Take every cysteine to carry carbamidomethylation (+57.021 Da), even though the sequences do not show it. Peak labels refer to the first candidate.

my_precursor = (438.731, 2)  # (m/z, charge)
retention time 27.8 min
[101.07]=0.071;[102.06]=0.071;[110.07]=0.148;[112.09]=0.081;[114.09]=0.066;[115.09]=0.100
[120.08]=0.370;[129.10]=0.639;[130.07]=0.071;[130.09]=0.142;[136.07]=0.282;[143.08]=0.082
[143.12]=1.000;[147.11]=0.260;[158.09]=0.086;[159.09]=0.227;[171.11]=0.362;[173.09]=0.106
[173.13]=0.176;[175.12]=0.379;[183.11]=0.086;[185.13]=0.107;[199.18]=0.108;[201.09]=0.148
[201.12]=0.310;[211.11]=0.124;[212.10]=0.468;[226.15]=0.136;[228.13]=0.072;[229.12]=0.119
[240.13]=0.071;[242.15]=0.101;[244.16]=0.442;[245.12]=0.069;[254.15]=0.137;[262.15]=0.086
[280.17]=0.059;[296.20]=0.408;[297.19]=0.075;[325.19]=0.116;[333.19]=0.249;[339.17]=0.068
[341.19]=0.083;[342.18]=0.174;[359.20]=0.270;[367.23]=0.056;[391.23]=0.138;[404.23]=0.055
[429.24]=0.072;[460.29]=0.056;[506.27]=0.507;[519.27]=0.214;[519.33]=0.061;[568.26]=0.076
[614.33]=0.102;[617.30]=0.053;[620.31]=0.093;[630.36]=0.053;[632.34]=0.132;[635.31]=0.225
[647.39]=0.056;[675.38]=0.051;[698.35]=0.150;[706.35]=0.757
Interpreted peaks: y1+ +R (175.12), y3+ +QT (404.23), y6+ +GSS (635.31), y7+ +A (706.35), b2+ +LG (171.11), b3+ +A (242.15), y1-NH3+ (158.09), y6-H2O+ (617.30), a2+ (143.12), imm Q (101.07), imm R-NH3 (112.09)
Best hit: LGAGSSQTR - 90%
Elemental formula: C34H61N13O14; Explained intensity: 27%; Bond coverage: 4 of 8; Precursor neutral mass: 875.447 Da

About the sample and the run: The digestion used trypsin. Instrument used: Q Exactive HF-X.